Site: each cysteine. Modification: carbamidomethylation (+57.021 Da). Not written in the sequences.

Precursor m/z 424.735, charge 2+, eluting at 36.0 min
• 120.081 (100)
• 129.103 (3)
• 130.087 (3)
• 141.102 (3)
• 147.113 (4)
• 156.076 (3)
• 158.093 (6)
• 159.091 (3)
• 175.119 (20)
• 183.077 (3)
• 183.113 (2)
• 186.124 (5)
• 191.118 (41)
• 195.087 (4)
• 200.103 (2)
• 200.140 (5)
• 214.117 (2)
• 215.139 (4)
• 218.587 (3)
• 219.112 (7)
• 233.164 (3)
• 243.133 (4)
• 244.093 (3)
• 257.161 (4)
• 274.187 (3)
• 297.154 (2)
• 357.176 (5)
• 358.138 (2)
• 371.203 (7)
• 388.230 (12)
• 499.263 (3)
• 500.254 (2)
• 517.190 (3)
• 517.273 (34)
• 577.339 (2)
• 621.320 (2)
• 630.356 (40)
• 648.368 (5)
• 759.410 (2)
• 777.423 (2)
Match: AFIENVR, probability 99%
Modified residues: none
Theoretical neutral mass: 847.4552 Da
Matched intensity: 83%
Organism: Proteus mirabilis
Ions assigned:
• 120.081 (100) <imm F>
• 129.103 (3) <?>
• 130.087 (3) <?>
• 141.102 (3) <?>
• 147.113 (4) <?>
• 156.076 (3) <?>
• 158.093 (6) <y1-NH3>
• 159.091 (3) <?>
• 175.119 (20) <y1>
• 183.077 (3) <?>
• 183.113 (2) <?>
• 186.124 (5) <int NV-CO>
• 191.118 (41) <a2>
• 195.087 (4) <?>
• 200.103 (2) <?>
• 200.140 (5) <?>
• 214.117 (2) <int NV>
• 215.139 (4) <int IE-CO>
• 218.587 (3) <?>
• 219.112 (7) <b2>
• 233.164 (3) <?>
• 243.133 (4) <int IE>
• 244.093 (3) <int EN>
• 257.161 (4) <y2-NH3>
• 274.187 (3) <y2>
• 297.154 (2) <?>
• 357.176 (5) <int IEN>
• 358.138 (2) <?>
• 371.203 (7) <y3-NH3>
• 388.230 (12) <y3>
• 499.263 (3) <y4-H2O>
• 500.254 (2) <?>
• 517.190 (3) <?>
• 517.273 (34) <y4>
• 577.339 (2) <?>
• 621.320 (2) <?>
• 630.356 (40) <y5>
• 648.368 (5) <?>
• 759.410 (2) <y6-H2O>
• 777.423 (2) <y6>

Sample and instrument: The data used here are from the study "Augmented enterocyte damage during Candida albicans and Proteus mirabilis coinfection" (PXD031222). Species in the dataset: Candida albicans and Proteus mirabilis HI4320. Sample conditions: strain: HI4320; medium: KBM cell culture medium; treatment: none (unconditioned medium); time: 5 h. Proteins were proteolysed with trypsin. Measurements were performed with Q Exactive HF as the instrument.